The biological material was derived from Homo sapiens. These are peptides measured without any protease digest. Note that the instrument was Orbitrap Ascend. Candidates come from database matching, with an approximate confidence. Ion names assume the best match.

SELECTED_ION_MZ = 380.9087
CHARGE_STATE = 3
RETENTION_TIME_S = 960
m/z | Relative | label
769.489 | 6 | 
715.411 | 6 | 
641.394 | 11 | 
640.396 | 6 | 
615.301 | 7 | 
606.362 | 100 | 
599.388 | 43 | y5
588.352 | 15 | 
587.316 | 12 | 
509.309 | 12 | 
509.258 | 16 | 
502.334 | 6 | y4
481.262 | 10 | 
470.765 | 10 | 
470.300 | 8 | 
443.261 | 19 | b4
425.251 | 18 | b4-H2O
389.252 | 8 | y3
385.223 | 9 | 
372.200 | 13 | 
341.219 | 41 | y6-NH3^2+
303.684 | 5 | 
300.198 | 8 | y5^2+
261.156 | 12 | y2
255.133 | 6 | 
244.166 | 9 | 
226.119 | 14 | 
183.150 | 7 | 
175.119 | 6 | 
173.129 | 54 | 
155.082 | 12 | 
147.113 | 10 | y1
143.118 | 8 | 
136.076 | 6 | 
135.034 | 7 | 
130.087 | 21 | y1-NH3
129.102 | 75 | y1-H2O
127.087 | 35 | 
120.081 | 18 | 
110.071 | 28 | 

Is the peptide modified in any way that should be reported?
None.

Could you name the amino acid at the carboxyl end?
K, that is, lysine.

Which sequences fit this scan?
KVNTVPLKNK, high

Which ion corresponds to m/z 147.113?
Assignment for m/z 147.113: y1, i.e. the last residue (K), charge 1+.